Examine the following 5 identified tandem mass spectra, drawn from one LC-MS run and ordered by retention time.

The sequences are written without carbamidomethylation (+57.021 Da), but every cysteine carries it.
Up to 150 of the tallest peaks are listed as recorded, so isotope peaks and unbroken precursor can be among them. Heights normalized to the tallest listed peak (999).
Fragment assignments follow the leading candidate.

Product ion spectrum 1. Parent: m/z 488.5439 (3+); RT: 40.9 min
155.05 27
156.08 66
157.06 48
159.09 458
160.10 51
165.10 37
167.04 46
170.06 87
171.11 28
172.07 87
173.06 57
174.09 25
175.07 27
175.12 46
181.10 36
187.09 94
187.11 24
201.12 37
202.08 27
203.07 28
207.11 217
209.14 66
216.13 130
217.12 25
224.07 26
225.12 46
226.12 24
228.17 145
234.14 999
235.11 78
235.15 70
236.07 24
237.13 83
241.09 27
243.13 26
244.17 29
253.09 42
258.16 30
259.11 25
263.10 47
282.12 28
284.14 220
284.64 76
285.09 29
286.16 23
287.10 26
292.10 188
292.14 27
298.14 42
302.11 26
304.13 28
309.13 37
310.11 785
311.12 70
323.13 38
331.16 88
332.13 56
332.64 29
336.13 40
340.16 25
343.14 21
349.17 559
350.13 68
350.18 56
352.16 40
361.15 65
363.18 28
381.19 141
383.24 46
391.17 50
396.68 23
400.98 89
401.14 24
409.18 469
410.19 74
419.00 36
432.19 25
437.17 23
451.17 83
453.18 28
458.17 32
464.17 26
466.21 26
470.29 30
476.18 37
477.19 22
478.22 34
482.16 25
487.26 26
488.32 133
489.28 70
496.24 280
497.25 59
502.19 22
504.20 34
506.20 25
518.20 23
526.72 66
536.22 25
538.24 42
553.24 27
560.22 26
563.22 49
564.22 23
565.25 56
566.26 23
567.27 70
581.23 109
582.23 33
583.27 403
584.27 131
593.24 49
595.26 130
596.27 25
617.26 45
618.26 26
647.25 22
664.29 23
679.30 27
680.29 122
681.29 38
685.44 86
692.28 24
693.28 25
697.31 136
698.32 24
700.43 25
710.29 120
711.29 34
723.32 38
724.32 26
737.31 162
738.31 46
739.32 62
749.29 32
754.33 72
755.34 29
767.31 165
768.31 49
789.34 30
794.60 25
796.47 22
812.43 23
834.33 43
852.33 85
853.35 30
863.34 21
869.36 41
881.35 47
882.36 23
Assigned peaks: 234.14 = y2 +SK, 349.17 = y3 +D, 496.24 = y4 +F, 583.27 = y5 +S, 292.14 = y5++, 697.31 = y6 +N, 754.33 = y7 +G, 869.36 = y8 +D, 173.06 = b2 +GD, 310.11 = b3 +H, 409.18 = b4 +V, 595.26 = b5 +W, 298.14 = b5++, 710.29 = b6 +D, 767.31 = b7 +G, 881.35 = b8 +N, 216.13 = y2-H2O, 217.12 = y2-NH3, 331.16 = y3-H2O, 478.22 = y4-H2O, 565.25 = y5-H2O, 679.30 = y6-H2O, 680.29 = y6-NH3, 340.16 = y6-H2O++, 737.31 = y7-NH3, 852.33 = y8-NH3, 155.05 = b2-H2O, 292.10 = b3-H2O, 391.17 = b4-H2O, 692.28 = b6-H2O, 749.29 = b7-H2O, 863.34 = b8-H2O, 476.18 = b9-NH3++, 282.12 = a3, 381.19 = a4, 567.27 = a5, 739.32 = a7, 172.07 = int. GN, 174.09 = int. NS-CO, 175.07 = int. DS-CO, 202.08 = int. NS, 203.07 = int. DS, 207.11 = int. SF-CO, 209.14 = int. HV-CO, 235.11 = int. SF, 237.13 = int. HV, 253.09 = int. DH, 258.16 = int. VW-CO, 263.10 = int. FD, 286.16 = int. VW, 302.11 = int. WD, 350.13 = int. SFD, 352.16 = int. DHV, 437.17 = int. SFDS, 538.24 = int. DHVW, 159.09 = imm(W), 160.10 = imm(W) M+1, 235.15 = y2 M+1, 311.12 = b3 M+1, 350.18 = y3 M+1, 410.19 = b4 M+1, 497.25 = y4 M+1, 584.27 = y5 M+1, 596.27 = b5 M+1, 681.29 = y6-NH3 M+1, 698.32 = y6 M+1, 711.29 = b6 M+1, 738.31 = y7-NH3 M+1, 755.34 = y7 M+1, 882.36 = b8 M+1
Matches:
* GDHVWDGNSFDSK | 99%
PTMs: none; Elemental formula: C63H86N18O23; Share of listed intensity explained: 70%; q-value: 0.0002; Protein match: Peptidyl-glycine alpha-amidating monooxygenase (PAM, P19021); Species: Homo sapiens; Observed mass: 1462.610 Da; Order not shown by the fragments: G1-D2, S12-K13

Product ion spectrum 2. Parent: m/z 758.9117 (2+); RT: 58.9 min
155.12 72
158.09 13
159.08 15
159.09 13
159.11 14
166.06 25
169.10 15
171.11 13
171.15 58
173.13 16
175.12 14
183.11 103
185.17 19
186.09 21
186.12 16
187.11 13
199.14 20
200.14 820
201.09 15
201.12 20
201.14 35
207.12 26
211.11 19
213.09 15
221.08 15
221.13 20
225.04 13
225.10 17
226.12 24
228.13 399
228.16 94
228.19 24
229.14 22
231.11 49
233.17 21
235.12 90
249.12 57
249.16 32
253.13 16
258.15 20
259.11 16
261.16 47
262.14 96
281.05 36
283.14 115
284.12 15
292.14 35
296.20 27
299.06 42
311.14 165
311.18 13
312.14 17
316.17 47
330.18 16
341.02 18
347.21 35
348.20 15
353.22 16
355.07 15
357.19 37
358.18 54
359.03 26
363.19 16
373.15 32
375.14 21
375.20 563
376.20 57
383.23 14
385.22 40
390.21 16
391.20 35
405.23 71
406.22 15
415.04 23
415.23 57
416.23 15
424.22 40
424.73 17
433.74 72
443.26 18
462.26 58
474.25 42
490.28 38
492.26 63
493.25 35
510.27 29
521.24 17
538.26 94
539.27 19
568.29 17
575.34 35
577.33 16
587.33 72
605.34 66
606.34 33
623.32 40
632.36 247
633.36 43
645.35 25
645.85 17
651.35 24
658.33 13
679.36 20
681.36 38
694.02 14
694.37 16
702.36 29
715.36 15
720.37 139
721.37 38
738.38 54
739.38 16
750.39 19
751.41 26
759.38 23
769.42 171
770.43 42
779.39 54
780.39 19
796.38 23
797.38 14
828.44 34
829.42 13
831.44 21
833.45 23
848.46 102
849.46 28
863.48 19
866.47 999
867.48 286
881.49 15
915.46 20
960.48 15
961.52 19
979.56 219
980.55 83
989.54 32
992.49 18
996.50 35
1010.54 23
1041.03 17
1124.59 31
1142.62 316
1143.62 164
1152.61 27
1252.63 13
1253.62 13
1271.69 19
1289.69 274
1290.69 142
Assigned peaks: 262.14 = y2 +DK, 462.26 = y4 +SI, 575.34 = y5 +L, 632.36 = y6 +G, 769.42 = y7 +H, 385.22 = y7++, 866.47 = y8 +P, 433.74 = y8++, 979.56 = y9 +L, 490.28 = y9++, 1289.69 = y11 +FY, 645.35 = y11++, 228.13 = b2 +NL, 375.20 = b3 +F, 538.26 = b4 +Y, 651.35 = b5 +L, 751.41 = y7-H2O, 848.46 = y8-H2O, 424.73 = y8-H2O++, 1271.69 = y11-H2O, 211.11 = b2-NH3, 357.19 = b3-H2O, 358.18 = b3-NH3, 521.24 = b4-NH3, 1124.59 = b10-H2O, 200.14 = a2, 347.21 = a3, 510.27 = a4, 750.39 = prec-NH3++, 171.11 = int. GL, 173.13 = int. LS-CO, 183.11 = int. LS-H2O, 201.12 = int. LS, 207.12 = int. PH-CO, 233.17 = int. LF-CO, 235.12 = int. PH, 258.15 = int. GLS, 261.16 = int. LF, 283.14 = int. FY-CO, 292.14 = int. PHG, 311.14 = int. FY, 348.20 = int. LPH, 405.23 = int. LPHG, 424.22 = int. LFY, 492.26 = int. PHGLS, 605.34 = int. PHGLSI, 201.14 = a2 M+1, 229.14 = b2 M+1, 312.14 = int. FY M+1, 376.20 = b3 M+1, 633.36 = y6 M+1, 645.85 = y11++ M+1, 849.46 = y8-H2O M+1, 867.48 = y8 M+1, 980.55 = y9 M+1, 1290.69 = y11 M+1
Matches:
* NLFYLPHGLSIDK | 99%
PTMs: none; Elemental formula: C72H109N17O19; Share of listed intensity explained: 68%; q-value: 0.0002; Protein match: Peptidyl-glycine alpha-amidating monooxygenase (PAM, P19021); Species: Homo sapiens; Observed mass: 1515.809 Da; Order not shown by the fragments: N1-L2, S10-I11, D12-K13

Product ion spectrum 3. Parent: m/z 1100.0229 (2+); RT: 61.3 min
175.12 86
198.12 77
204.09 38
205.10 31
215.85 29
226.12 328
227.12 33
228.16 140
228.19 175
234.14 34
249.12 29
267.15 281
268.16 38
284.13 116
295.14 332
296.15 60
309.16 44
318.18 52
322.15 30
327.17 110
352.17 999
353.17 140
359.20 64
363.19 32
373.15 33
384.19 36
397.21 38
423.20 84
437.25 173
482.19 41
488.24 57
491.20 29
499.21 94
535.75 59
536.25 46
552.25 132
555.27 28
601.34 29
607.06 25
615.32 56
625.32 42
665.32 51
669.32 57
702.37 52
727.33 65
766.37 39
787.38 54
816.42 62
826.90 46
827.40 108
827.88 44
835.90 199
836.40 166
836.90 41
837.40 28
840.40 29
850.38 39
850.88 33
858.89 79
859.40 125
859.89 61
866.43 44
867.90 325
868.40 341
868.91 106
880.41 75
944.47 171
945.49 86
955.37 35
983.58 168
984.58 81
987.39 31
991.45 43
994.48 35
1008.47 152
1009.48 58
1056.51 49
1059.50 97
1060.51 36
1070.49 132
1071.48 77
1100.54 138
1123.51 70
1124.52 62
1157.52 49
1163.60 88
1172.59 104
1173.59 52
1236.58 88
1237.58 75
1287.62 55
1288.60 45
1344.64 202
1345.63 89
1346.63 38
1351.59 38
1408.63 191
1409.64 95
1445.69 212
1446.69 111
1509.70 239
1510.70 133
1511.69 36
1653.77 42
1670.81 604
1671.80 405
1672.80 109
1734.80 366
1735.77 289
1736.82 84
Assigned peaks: 175.12 = y1 +R, 322.15 = y2 +M(ox), 423.20 = y3 +T, 552.25 = y4 +E, 665.32 = y5 +I, 766.37 = y6 +T, 880.41 = y7 +N, 1008.47 = y8 +Q, 1123.51 = y9 +D, 1236.58 = y10 +L, 1351.59 = y11 +D, 1408.63 = y12 +G, 1509.70 = y13 +T, 1734.80 = y15 +PQ, 867.90 = y15++, 295.14 = b2 +FF, 352.17 = b3 +G, 359.20 = y3-CH4SO, 488.24 = y4-CH4SO, 816.42 = y7-CH4SO, 991.45 = y8-NH3, 1172.59 = y10-CH4SO, 1287.62 = y11-CH4SO, 1344.64 = y12-CH4SO, 1445.69 = y13-CH4SO, 1670.81 = y15-CH4SO, 835.90 = y15-CH4SO++, 858.89 = y15-H2O++, 859.40 = y15-NH3++, 1059.50 = b10-NH3, 267.15 = a2, 198.12 = int. PQ-CO, 205.10 = int. FG, 226.12 = int. PQ, 309.16 = int. PQT-H2O, 318.18 = int. FGL, 327.17 = int. PQT, 384.19 = int. PQTG, 499.21 = int. PQTGD, 227.12 = int. PQ M+1, 296.15 = b2 M+1, 353.17 = b3 M+1, 836.40 = y15-CH4SO++ M+1, 836.90 = y15-CH4SO++ M+2, 837.40 = y15-CH4SO++ M+3, 868.40 = y15++ M+1, 868.91 = y15++ M+2, 1060.51 = b10-NH3 M+1, 1173.59 = y10-CH4SO M+1, 1237.58 = y10 M+1, 1446.69 = y13-CH4SO M+1, 1510.70 = y13 M+1, 1671.80 = y15-CH4SO M+1, 1672.80 = y15-CH4SO M+2
Matches:
* FFGLPQTGDLDQNTIETM(ox)R | 99%
PTMs: oxidation on M18; Elemental formula: C95H147N25O33S; Share of listed intensity explained: 68%; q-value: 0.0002; Protein match: 72 kDa type IV collagenase (MMP2, P08253); Species: Homo sapiens; Observed mass: 2198.031 Da; Order not shown by the fragments: P5-Q6

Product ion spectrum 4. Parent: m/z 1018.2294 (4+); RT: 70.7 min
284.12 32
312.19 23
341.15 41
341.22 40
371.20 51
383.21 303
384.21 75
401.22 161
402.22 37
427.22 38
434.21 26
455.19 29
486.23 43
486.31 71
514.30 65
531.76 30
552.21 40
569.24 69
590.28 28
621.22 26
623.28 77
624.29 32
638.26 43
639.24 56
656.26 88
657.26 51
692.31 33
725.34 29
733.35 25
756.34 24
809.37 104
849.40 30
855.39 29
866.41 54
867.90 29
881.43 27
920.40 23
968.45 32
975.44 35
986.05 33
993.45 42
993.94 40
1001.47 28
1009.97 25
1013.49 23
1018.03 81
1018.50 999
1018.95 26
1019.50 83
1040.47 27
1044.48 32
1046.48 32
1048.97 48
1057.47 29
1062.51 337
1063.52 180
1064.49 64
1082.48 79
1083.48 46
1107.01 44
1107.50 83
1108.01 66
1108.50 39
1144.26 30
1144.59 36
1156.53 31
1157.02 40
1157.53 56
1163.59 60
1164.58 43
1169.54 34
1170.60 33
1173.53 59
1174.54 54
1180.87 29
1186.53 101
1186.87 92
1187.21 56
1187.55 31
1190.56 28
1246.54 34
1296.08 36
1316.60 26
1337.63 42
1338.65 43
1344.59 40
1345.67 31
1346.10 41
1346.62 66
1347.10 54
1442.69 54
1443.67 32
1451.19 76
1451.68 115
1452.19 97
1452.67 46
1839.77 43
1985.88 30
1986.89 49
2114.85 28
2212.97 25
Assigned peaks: 371.20 = y3 +HSK, 486.23 = y4 +D, 623.28 = y5 +H, 809.37 = y6 +W, 1062.51 = y9 +PGV, 531.76 = y9++, 1190.56 = y10 +Q, 1337.63 = y11 +F, 733.35 = y12++ +Q, 855.39 = y14++ +ED, 1985.88 = y16 +FE, 993.45 = y16++, 1057.47 = y17++ +Q, 2212.97 = y18 +V, 1107.01 = y18++, 1156.53 = y19++ +V, 1346.10 = y22++ +TDY, 1451.19 = y24++ +PI, 401.22 = b3 +LTW, 514.30 = b4 +I, 1169.54 = b11, 1044.48 = y9-H2O, 1173.53 = y10-NH3, 1048.97 = y17-NH3++, 1442.69 = y24-NH3++, 383.21 = b3-H2O, 486.31 = a4, 312.19 = int. PIT, 341.15 = int. PGDA, 427.22 = int. PITD, 590.28 = int. PITDY, 692.31 = int. PGVWHD, 384.21 = b3-H2O M+1, 402.22 = b3 M+1, 624.29 = y5 M+1, 1063.52 = y9 M+1, 1107.50 = y18++ M+1, 1108.01 = y18++ M+2, 1174.54 = y10-NH3 M+1, 1451.68 = y24++ M+1, 1452.19 = y24++ M+2, 1986.89 = y16 M+1
Matches:
* LTWIPGDANNSPITDYVVQFEEDQFQPGVWHDHSK | 99%
PTMs: none; Elemental formula: C185H261N47O58; Share of listed intensity explained: 45%; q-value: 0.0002; Protein match: Neurofascin (NFASC, O94856); Species: Homo sapiens; Observed mass: 4068.888 Da; Order not shown by the fragments: L1-W3, P5-S11, P12-I13, T14-Y16, F20-E21, E22-D23, P27-V29, H33-K35

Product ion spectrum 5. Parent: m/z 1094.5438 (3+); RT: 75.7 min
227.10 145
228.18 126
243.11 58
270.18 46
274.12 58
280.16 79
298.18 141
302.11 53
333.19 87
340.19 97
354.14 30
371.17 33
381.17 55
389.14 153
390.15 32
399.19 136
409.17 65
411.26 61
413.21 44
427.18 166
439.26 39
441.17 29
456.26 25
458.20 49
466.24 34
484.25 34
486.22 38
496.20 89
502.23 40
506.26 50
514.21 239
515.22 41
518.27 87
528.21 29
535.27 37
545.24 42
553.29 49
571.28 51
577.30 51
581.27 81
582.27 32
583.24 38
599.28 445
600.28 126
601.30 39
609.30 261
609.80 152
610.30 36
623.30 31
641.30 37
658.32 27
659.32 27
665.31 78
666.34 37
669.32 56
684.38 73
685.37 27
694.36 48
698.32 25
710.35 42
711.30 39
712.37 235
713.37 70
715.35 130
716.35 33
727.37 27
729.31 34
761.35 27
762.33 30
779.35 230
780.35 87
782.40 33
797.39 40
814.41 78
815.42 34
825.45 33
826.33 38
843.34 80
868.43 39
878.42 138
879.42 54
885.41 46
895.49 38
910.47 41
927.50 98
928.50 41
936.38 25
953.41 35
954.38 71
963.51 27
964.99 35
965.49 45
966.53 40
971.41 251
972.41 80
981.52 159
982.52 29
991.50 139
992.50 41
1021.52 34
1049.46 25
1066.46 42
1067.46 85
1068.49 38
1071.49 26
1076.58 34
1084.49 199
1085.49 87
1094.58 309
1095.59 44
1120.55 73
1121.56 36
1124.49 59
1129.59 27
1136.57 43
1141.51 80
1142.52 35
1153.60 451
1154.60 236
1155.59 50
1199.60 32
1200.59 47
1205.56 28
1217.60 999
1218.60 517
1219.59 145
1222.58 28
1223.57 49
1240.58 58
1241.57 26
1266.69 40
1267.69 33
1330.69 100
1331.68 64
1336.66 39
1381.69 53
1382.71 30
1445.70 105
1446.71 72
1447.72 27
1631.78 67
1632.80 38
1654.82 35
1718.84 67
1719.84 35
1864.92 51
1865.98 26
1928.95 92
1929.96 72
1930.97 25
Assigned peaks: 333.19 = y2 +WK, 518.27 = y4 +GQ, 665.31 = y5 +M(ox), 779.35 = y6 +N, 878.42 = y7 +V, 991.50 = y8 +L, 1120.55 = y9 +E, 1217.60 = y10 +P, 609.30 = y10++, 1330.69 = y11 +I, 1445.70 = y12 +D, 1631.78 = y13 +W, 1928.95 = y16 +PLS, 964.99 = y16++, 1021.52 = y17++ +L, 427.18 = b4, 514.21 = b5 +S, 729.31 = b7 +SQ, 843.34 = b8 +N, 971.41 = b9 +Q, 1084.49 = b10 +L, 1141.51 = b11 +G, 1240.58 = b12 +V, 715.35 = y6-CH4SO, 762.33 = y6-NH3, 814.41 = y7-CH4SO, 927.50 = y8-CH4SO, 1153.60 = y10-CH4SO, 1199.60 = y10-H2O, 577.30 = y10-CH4SO++, 1266.69 = y11-CH4SO, 1654.82 = y14-CH4SO, 409.17 = b4-H2O, 496.20 = b5-H2O, 583.24 = b6-H2O, 826.33 = b8-NH3, 954.38 = b9-NH3, 1067.46 = b10-NH3, 1124.49 = b11-NH3, 1222.58 = b12-H2O, 399.19 = a4, 486.22 = a5, 227.10 = int. PE, 243.11 = int. QN, 270.18 = int. LGV, 274.12 = int. SW, 280.16 = int. PLS-H2O, 298.18 = int. PLS, 302.11 = int. WD, 340.19 = int. IPE, 371.17 = int. QNQ, 389.14 = int. SWD, 411.26 = int. LPLS, 413.21 = int. NQLG, 439.26 = int. PELV, 458.20 = int. SQNQ, 484.25 = int. QNQL, 502.23 = int. LSWD, 599.28 = int. PLSWD, 712.37 = int. PLSWDI, 390.15 = int. SWD M+1, 515.22 = b5 M+1, 600.28 = int. PLSWD M+1, 609.80 = y10++ M+1, 610.30 = y10++ M+2, 713.37 = int. PLSWDI M+1, 716.35 = y6-CH4SO M+1, 780.35 = y6 M+1, 815.42 = y7-CH4SO M+1, 879.42 = y7 M+1, 928.50 = y8-CH4SO M+1, 965.49 = y16++ M+1, 972.41 = b9 M+1, 992.50 = y8 M+1, 1085.49 = b10 M+1, 1121.56 = y9 M+1, 1142.52 = b11 M+1, 1154.60 = y10-CH4SO M+1, 1155.59 = y10-CH4SO M+2, 1200.59 = y10-H2O M+1, 1218.60 = y10 M+1, 1219.59 = y10 M+2, 1241.57 = b12 M+1, 1267.69 = y11-CH4SO M+1, 1331.68 = y11 M+1, 1446.71 = y12 M+1, 1632.80 = y13 M+1, 1929.96 = y16 M+1, 1930.97 = y16 M+2
Matches:
* (pyro)-QDSLSSQNQLGVLPLSWDIPELVNM(ox)GQWK | 99%
PTMs: cyclisation to pyroglutamate on the N-terminus and oxidation on M25; Elemental formula: C146H225N37O47S; Share of listed intensity explained: 77%; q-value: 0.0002; Protein match: Complement C3 (C3, P01024); Species: Homo sapiens; Observed mass: 3280.610 Da; Order not shown by the fragments: Q1-L4, S6-Q7, P14-S16, G26-Q27, W28-K29

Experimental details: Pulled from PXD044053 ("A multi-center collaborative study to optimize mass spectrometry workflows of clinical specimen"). Organism(s): Homo sapiens. The digestion used trypsin. Spectra were acquired by HCD fragmentation.